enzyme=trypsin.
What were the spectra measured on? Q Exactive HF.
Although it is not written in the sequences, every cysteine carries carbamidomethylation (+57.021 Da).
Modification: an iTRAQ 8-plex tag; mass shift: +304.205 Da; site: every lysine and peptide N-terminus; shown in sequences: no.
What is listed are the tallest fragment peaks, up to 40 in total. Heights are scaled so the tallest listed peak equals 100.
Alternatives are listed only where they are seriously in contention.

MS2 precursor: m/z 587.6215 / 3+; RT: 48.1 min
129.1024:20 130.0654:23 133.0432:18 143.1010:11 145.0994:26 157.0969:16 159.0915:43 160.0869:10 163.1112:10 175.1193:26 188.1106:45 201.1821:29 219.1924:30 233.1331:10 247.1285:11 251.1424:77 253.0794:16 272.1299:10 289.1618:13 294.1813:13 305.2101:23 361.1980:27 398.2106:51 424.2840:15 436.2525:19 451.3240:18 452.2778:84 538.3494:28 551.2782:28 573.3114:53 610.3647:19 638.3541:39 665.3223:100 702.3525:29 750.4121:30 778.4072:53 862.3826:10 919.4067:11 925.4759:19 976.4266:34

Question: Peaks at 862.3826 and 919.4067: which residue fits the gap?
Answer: Spacing 57.0241 -> glycine (G), residue mass 57.0215.

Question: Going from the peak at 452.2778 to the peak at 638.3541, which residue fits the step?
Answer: Gap: 186.0763 | Match: tryptophan (W) | Residue mass: 186.0793

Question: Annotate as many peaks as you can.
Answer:
- y_1, 175.1193
- y_2, 289.1618
- y_5, 573.3114
- y_6, 702.3525
- y_7, 862.3826
- y_8, 919.4067
- y_9, 976.4266
- b_1, 452.2778
- b_2, 638.3541
- a_1, 424.2840
- a_2, 610.3647
- imm. C(cam), 133.0432
- imm. W, 159.0915
- whole tag, 305.2101

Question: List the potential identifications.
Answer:
#1 FWFGGCEGNLNR: firm

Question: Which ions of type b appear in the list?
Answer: b1 and b2.